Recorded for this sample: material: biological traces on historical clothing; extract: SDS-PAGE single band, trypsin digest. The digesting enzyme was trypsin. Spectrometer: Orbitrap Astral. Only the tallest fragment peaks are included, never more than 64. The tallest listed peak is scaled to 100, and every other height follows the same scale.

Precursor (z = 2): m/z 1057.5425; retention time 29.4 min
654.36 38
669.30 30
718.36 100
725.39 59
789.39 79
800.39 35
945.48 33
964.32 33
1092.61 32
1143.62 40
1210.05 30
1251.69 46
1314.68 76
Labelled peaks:
  718.36 y(6)+
  789.39 y(7)+ +A
  1143.62 y(11)+
  1314.68 y(13)+ +GN
  800.39 b(7)+
  654.36 y(6)-CH4SO+
  725.39 y(7)-CH4SO+
  669.30 b(6)-H2O+
Likeliest peptide: EGVQC[Carbamidomethyl]LIGNGVVVAPDALM[Oxidation]R
How sure: tentative, 60%